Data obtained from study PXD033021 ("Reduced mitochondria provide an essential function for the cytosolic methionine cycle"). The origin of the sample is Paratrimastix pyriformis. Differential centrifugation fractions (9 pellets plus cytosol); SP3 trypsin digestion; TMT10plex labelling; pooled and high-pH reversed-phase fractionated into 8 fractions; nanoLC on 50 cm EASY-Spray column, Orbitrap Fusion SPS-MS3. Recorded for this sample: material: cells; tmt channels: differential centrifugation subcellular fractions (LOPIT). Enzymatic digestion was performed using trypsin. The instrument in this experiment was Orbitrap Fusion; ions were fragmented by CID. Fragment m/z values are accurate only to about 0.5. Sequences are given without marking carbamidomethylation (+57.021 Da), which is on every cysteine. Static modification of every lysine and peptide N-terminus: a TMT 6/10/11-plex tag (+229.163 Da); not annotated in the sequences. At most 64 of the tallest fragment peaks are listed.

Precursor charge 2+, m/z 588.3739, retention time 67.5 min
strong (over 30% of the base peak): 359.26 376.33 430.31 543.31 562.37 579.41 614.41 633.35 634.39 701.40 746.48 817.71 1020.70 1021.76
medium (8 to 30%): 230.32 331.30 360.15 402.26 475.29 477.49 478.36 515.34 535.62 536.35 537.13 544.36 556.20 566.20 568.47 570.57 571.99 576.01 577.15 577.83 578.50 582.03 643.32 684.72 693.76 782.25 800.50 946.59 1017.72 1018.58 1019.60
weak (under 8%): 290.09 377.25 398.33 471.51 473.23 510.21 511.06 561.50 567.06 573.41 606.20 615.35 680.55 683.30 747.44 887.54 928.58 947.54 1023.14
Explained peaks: 376.33 = y1 +K, 475.29 = y2 +V, 562.37 = y3 +S, 633.35 = y4 +A, 746.48 = y5 +I, 817.71 = y6 +A, 359.26 = b1 +E, 430.31 = b2 +A, 543.31 = b3 +I, 614.41 = b4 +A, 701.40 = b5 +S, 800.50 = b6 +V, 683.30 = b5-H2O, 331.30 = a1, 402.26 = a2, 515.34 = a3, 579.41 = parent-H2O++, 360.15 = b1 isotope, 377.25 = y1 isotope, 634.39 = y4 isotope, 747.44 = y5 isotope
Match: EAIASVK [99%]
PTMs: only the fixed ones
Molecular formula: C47[13C]8H96N10[15N]2O15
Monoisotopic mass: 1174.7327 Da
Matched intensity: 58%
Backbone bonds with an ion: 6 of 6
Observed mass: 1174.733 Da
Stretches of unproven order: none